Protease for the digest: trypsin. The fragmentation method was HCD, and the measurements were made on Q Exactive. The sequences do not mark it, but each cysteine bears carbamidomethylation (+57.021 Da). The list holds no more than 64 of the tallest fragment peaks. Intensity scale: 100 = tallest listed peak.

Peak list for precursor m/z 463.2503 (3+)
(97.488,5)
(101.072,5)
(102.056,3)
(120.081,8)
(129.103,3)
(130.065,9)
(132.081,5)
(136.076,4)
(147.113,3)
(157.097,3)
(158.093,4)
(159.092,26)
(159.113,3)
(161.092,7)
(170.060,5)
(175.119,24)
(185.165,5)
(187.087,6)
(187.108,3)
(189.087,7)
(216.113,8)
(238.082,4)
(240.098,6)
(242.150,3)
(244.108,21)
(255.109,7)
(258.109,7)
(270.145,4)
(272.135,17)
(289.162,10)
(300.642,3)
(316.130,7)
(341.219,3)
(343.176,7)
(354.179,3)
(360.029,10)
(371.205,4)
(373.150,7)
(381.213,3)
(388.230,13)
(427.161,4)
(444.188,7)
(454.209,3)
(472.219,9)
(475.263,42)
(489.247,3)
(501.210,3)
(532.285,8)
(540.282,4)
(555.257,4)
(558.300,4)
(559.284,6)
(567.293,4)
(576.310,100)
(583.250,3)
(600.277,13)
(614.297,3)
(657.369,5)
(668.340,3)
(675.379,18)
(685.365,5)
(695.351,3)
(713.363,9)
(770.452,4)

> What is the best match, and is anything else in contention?
VGWEQLVTSVNR (0.99)

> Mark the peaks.
101.072: imm(Q)
102.056: imm(E)
129.103: a(2)
157.097: b(2)
158.093: y(1)-NH3
159.092: imm(W)
159.113: int SV-CO
161.092: int TS-CO
175.119: y(1)
187.108: int SV
189.087: int TS
216.113: int GW-CO
240.098: int EQ-H2O
242.150: int QL
244.108: int GW
258.109: int EQ
272.135: y(2)-NH3
289.162: y(2)
316.130: int WE
341.219: int QLV
343.176: b(3)
371.205: y(3)-NH3
373.150: int GWE
388.230: y(3)
444.188: int WEQ
454.209: b(4)-H2O
472.219: b(4)
475.263: y(4)
501.210: int GWEQ
558.300: y(5)-H2O
559.284: y(5)-NH3
576.310: y(5)
583.250: b(5)-NH3
600.277: b(5)
657.369: y(6)-H2O
675.379: y(6)
685.365: a(6)
695.351: b(6)-H2O
713.363: b(6)
770.452: y(7)-H2O

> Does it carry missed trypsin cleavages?
Missed sites: 0.

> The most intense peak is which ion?
m/z 576.310 is y(5): the last 5 residues (TSVNR), charge 1+.